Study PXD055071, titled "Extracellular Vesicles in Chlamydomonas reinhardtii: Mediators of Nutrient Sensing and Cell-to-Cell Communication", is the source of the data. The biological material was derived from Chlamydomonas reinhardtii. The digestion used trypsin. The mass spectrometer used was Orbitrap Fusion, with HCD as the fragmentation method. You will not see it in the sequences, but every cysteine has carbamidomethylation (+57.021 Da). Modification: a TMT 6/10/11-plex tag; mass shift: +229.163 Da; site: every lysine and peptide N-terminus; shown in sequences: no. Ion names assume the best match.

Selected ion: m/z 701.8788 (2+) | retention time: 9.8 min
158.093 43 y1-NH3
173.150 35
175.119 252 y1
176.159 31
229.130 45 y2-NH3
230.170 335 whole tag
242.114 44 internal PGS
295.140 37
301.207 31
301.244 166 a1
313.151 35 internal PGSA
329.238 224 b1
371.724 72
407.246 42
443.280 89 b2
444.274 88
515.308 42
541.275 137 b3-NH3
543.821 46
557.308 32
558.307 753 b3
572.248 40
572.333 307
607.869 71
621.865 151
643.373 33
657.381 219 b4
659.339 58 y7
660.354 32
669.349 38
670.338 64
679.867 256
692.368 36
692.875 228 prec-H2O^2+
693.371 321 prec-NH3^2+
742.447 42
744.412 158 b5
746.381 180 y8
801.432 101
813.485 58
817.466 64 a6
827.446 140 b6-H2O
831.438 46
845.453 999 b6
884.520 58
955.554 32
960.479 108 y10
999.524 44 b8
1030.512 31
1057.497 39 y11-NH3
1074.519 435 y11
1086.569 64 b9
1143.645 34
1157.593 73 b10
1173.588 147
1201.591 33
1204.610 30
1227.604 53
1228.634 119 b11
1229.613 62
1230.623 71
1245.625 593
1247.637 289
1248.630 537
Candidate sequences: {"VNDVSTPGSAAR": "confident"}
Elemental formula: C55[13C]4H100N17[15N]O21
Error: +1.1 ppm
Explained intensity: 59%
Backbone bonds with an ion: 10 of 11
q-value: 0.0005
Precursor neutral mass: 1401.743 Da
Residues whose order the peaks leave open: P7-G8